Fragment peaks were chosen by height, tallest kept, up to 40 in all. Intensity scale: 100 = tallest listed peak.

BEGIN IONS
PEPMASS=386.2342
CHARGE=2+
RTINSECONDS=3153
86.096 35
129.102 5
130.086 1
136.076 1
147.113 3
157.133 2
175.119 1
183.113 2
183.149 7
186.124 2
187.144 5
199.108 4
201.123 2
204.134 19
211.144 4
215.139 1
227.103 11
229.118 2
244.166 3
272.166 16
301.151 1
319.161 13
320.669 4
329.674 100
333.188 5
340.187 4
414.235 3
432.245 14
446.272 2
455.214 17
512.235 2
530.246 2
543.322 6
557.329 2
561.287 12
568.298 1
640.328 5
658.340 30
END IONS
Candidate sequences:
1. TLEALPK (prob. 0.85)
Mods: none | Formula: C35H62N8O11 | Matched intensity: 16%
Interpreted peaks:
86.096: Imm-L/I
129.102: y1-H2O
130.086: y1-NH3
147.113: y1
187.144: a2
215.139: b2
244.166: y2
557.329: y5

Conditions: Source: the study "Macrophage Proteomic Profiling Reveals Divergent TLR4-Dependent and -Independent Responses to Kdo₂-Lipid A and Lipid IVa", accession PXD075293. Source organism: Mus musculus. Recorded for this sample: strain: immortalized bone-marrow-derived macrophages (iBMDM); material: cells; genotype: wild type; treatment: Pam3CSK4 priming then transfected Kdo2-lipid A (double stimulation); time: 6 h priming then 24 h transfection. Digest: trypsin. The spectra come from LTQ Orbitrap Elite, and fragmentation was by HCD.